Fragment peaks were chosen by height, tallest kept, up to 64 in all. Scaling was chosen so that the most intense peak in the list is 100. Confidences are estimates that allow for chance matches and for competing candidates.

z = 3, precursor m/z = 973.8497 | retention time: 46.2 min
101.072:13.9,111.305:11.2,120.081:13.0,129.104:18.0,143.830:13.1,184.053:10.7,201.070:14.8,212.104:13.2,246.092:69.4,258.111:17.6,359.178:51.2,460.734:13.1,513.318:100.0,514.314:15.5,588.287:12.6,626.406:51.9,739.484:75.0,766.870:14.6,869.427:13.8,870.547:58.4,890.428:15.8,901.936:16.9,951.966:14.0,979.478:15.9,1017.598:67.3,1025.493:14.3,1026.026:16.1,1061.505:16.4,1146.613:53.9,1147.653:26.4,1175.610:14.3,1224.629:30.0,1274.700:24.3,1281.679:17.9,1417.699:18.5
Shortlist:
1. MNIINGGAHAPNNLDIQEFMIIPLGAR (confident)
PTMs: none; Molecular formula: C128H207N37O37S2; Calculated monoisotopic mass: 2918.4895 Da; Share of listed intensity explained: 64%; Bond coverage: 12 of 26; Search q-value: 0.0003; Protein match: Enolase (eno, A0A4P6HMR9); Termini: one end was not made by the enzyme; Stretches of unproven order: M1-N2, N5-A10, P11-L14, Q17-E18, P23-R27
Marked peaks: Q immonium = 101.072, F immonium = 120.081, internal PN = 212.104, b2 = 246.092, internal QE = 258.111, b3 = 359.178, y5 = 513.318, y6 = 626.406, y7 = 739.484, b15^2 = 766.870, b9-H2O = 890.428, b18^2 = 951.966, b10 = 979.478, y9 = 1017.598, b19^2 = 1025.493, y23^2 = 1224.629, y11 = 1274.700, b14 = 1417.699

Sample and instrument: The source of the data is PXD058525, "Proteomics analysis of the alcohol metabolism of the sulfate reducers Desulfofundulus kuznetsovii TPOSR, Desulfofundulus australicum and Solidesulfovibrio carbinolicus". The sample: material: cells; genotype: wild type; treatment: electron donor: methanol; dose: 20 mM; medium: sulfate basal medium with cobalt and vitamin B12; time: mid-exponential phase. Digestion of the proteins employed trypsin. Spectra were acquired by HCD fragmentation; the instrument was Orbitrap Exploris 480.